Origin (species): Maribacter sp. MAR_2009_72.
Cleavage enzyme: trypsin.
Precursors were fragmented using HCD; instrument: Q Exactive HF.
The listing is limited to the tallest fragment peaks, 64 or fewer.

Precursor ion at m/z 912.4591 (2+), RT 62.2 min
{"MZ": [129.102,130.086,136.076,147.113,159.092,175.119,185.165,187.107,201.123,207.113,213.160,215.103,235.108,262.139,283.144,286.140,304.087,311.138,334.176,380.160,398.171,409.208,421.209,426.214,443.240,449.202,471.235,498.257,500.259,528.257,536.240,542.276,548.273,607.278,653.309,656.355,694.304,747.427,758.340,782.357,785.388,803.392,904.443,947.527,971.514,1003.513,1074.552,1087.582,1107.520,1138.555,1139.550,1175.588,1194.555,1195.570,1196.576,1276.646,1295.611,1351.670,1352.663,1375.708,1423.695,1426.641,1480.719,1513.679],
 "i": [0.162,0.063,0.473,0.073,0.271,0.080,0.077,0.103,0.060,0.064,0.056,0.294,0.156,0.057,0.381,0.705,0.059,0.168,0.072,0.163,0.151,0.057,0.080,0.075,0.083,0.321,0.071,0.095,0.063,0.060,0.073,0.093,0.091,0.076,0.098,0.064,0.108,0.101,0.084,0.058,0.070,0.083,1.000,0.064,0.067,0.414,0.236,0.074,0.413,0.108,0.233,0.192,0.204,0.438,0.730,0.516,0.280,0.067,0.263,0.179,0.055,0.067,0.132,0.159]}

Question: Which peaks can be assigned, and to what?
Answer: y1 = 147.113 | y4 = 536.240 | y5 = 607.278 | y6 = 694.304 | y8 = 904.443 | y9 = 1003.513 | y10 = 1074.552 | y11 = 1175.588 | y12 = 1276.646 | y13 = 1375.708 | b2 = 215.103 | b3 = 286.140 | b4 = 449.202 | b5 = 548.273 | y1-H2O = 129.102 | y1-NH3 = 130.086 | b8-H2O = 803.392 | a2 = 187.107 | a4 = 421.209 | int(VT) = 201.123 | int(AY-CO) = 207.113 | int(AY) = 235.108 | int(VAY) = 334.176 | int(PLSAE) = 498.257 | Y immonium = 136.076

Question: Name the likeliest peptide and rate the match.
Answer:
#1 DVAYVTTAVPLSAEMEK (prob. 0.99)

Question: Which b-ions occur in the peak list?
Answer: b2, b3, b4 and b5.

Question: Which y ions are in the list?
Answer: y1, y4, y5, y6, y8, y9, y10, y11, y12 and y13.

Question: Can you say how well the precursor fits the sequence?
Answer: The error is +0.8 ppm relative to the theoretical m/z of 912.4584.